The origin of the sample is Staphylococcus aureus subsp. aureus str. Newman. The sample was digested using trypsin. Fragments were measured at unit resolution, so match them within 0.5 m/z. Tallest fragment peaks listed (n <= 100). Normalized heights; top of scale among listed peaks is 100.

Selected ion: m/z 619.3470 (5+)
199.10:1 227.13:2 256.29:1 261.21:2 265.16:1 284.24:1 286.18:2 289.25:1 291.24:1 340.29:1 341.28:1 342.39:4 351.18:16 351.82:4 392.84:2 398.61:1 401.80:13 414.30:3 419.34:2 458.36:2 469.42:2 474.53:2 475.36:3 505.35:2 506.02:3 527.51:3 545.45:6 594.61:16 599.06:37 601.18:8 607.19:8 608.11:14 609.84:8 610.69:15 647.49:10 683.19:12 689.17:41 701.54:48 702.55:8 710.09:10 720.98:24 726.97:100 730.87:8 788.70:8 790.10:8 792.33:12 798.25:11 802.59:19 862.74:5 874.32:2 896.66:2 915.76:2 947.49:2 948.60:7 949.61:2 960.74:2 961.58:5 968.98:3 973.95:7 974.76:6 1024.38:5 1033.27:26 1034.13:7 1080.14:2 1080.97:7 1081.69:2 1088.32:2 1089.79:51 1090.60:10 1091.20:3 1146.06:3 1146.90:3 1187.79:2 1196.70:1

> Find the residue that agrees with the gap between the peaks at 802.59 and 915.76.
For a gap of 113.17, the match is leucine or isoleucine (L/I), with residue mass 113.08.

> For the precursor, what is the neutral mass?
Using (m/z − 1.00728) × 5, the mass is 3091.699 Da.

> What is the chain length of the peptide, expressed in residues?
A total of 26 residues.

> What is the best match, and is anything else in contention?
* ETIR(+10)HPETDEIIIR(+10)PDELITPEIAK(+8)K(+8) (secure)

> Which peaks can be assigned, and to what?
351.18 → y6 2+
401.80 → y7 2+
475.36 → y4
545.45 → b9 2+
608.11 → b15 3+
609.84 → b10 2+
647.49 → b5
689.17 → b17 3+
701.54 → y6
702.55 → y6 M+1
726.97 → b18 3+
798.25 → b20 3+
802.59 → y7
862.74 → b14 2+
915.76 → y8
1033.27 → b17 2+
1089.79 → b18 2+ or b9

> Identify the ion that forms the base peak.
At m/z 726.97: b18 3+, corresponding to the first 18 residues (ETIRHPETDEIIIRPDEL), charge 3+.

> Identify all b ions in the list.
b5, b9, b10, b14, b15, b17, b18 and b20.